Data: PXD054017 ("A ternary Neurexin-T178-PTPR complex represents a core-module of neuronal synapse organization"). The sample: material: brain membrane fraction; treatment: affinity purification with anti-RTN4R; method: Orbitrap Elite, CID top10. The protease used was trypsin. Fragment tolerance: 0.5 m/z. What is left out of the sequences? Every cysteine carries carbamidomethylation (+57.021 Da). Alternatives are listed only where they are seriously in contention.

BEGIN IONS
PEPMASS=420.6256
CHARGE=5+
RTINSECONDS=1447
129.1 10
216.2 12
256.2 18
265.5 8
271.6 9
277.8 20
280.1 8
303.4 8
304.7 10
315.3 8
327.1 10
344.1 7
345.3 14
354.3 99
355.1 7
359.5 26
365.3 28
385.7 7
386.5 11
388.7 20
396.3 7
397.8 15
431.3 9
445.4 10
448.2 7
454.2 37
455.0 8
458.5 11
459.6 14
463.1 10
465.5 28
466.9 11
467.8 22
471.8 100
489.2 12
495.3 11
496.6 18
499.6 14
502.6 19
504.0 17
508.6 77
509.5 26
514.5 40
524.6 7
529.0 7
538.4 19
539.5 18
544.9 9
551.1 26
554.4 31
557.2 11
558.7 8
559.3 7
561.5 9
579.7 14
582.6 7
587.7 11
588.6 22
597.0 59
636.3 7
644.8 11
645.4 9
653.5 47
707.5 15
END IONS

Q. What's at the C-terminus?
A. Lysine, K.

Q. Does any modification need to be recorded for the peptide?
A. None to report.

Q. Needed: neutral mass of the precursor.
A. Neutral mass: 2098.092 Da; formula: (m/z − 1.00728) × 5.

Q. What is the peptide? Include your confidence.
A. SKSQQQLHSPALSPAHSPAK (prob. 0.99)

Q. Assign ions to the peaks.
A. y3 (315.3) | y7 (707.5) | y7^2+ (354.3) | y9^2+ (454.2) | y11^2+ (538.4) | y14^3+ (471.8) | y15^3+ (514.5) | b2 (216.2) | b4 (431.3) | b5 (559.3) | b5^2+ (280.1) | b6^2+ (344.1) | b10^2+ (561.5) | b11^2+ (597.0) | b12^2+ (653.5) | y1-H2O (129.1)

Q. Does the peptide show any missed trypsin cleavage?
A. 1, namely after K2.

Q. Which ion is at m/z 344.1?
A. Ion b6^2+ is the peak at m/z 344.1: the first 6 residues (SKSQQQ), charge 2+.

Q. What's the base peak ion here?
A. m/z 471.8, ion y14^3+, the last 14 residues (LHSPALSPAHSPAK), charge 3+.